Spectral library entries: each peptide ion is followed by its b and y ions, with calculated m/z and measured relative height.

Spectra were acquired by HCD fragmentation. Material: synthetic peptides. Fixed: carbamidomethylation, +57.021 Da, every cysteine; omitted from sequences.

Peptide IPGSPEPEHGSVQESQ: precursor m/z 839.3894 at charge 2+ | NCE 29
[
[147.076, 18] y1
[211.144, 22] b2
[234.108, 23] y2
[268.166, 12] b3
[355.198, 53] b4
[363.151, 8] y3
[472.727, 2] b9^2
[491.210, 15] y4
[501.238, 6] b10^2
[544.754, 18] b11^2
[581.293, 22] b6
[594.288, 14] b12^2
[658.318, 49] b13^2
[662.294, 13] y12^2
[705.810, 1] y13^2
[722.839, 66] b14^2
[734.332, 13] y7
[766.355, 37] b15^2
[782.847, 100] y15^2
[807.388, 13] b8
[871.390, 16] y8
[944.447, 19] b9
[1001.469, 5] b10
[1088.501, 12] b11
[1097.486, 39] y10
[1187.569, 30] b12
[1226.528, 2] y11
[1315.628, 18] b13
[1323.581, 48] y12
[1410.613, 5] y13
[1444.670, 11] b14
[1467.635, 26] y14
[1531.702, 2] b15
[1564.687, 8] y15
]

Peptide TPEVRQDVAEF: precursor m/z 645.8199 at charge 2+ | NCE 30
[
[166.086, 79] y1
[199.108, 17] b2
[295.129, 21] y2
[328.150, 14] b3
[366.166, 9] y3
[413.706, 92] b7^2
[463.241, 66] b8^2
[498.759, 74] b9^2
[563.280, 57] b10^2
[583.320, 9] b5
[595.296, 23] y10^2
[711.378, 5] b6
[826.405, 53] b7
[864.421, 19] y7
[925.474, 73] b8
[963.489, 8] y8
[996.511, 100] b9
[1092.532, 22] y9
[1125.553, 49] b10
[1189.585, 5] y10
]

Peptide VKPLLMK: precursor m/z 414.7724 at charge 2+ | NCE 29
[
[147.113, 9] y1
[228.171, 8] b2
[278.153, 14] y2
[301.191, 8] y5^2
[365.238, 5] y6^2
[391.237, 17] y3
[504.321, 5] y4
[601.374, 100] y5
[729.469, 4] y6
]

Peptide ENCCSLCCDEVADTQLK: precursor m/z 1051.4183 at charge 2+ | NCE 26
[
[147.113, 9] y1
[244.093, 5] b2
[260.197, 18] y2
[388.255, 18] y3
[404.123, 16] b3
[489.303, 31] y4
[564.154, 13] b4
[604.330, 42] y5
[651.186, 7] b5
[669.787, 2] y11^2
[675.367, 80] y6
[764.270, 18] b6
[774.436, 24] y7
[849.860, 11] y14^2
[903.478, 15] y8
[924.301, 11] b7
[929.876, 53] y15^2
[986.897, 5] y16^2
[1018.505, 24] y9
[1084.332, 2] b8
[1178.536, 53] y10
[1199.358, 5] b9
[1328.401, 7] b10
[1338.566, 100] y11
[1427.469, 9] b11
[1451.651, 24] y12
[1498.507, 4] b12
[1538.682, 24] y13
[1613.533, 2] b13
[1698.713, 9] y14
]

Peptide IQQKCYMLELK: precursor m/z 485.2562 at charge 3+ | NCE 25
[
[147.113, 22] y1
[242.150, 57] b2
[251.665, 3] y4^2
[260.197, 59] y2
[317.186, 3] y5^2
[329.671, 11] b5^2
[370.208, 5] b3
[389.239, 14] y3
[411.202, 11] b6^2
[476.723, 5] b7^2
[478.733, 16] y7^2
[502.324, 54] y4
[533.265, 5] b8^2
[542.780, 27] y8^2
[606.809, 97] y9^2
[633.364, 43] y5
[658.334, 11] b5
[670.839, 100] y10^2
[796.427, 27] y6
[821.397, 8] b6
[952.438, 5] b7
[956.458, 27] y7
[1084.553, 5] y8
]

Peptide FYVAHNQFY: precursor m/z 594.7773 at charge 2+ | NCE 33
[
[182.081, 75] y1
[311.139, 83] b2
[329.150, 36] y2
[366.677, 3] b6^2
[390.177, 11] y6^2
[410.207, 11] b3
[430.706, 10] b7^2
[481.245, 5] b4
[504.240, 2] b8^2
[571.251, 5] y4
[618.303, 20] b5
[708.310, 32] y5
[732.346, 35] b6
[779.347, 23] y6
[860.405, 100] b7
[878.416, 56] y7
[1007.473, 18] b8
[1041.479, 14] y8
]